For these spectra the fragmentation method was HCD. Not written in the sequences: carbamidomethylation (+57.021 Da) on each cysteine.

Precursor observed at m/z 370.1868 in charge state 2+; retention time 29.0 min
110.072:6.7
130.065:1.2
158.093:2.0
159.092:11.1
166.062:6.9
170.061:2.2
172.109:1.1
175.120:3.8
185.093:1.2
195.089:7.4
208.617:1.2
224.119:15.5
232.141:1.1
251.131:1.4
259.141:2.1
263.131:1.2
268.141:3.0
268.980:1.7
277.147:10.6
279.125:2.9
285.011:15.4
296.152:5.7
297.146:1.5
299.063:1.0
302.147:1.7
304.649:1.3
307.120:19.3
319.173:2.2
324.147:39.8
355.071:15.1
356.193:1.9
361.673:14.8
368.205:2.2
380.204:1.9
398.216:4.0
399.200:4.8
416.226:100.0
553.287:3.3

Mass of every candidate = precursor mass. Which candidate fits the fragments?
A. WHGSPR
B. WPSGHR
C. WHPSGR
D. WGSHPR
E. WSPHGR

C. Matches among the b and y ions: 6 for A, 3 for B, 8 for C, 3 for D and 4 for E.

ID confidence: firm, 99%
Peak annotations: immonium H (110.072) | y1-17 (158.093) | immonium W (159.092) | y1 (175.120) | int. PS (185.093) | y4^2+ (208.617) | y2 (232.141) | y5-18^2+ (268.141) | y5^2+ (277.147) | a2 (296.152) | y3-17 (302.147) | y3 (319.173) | b2 (324.147) | parent-17^2+ (361.673) | y4-18 (398.216) | y4-17 (399.200) | y4 (416.226) | y5 (553.287)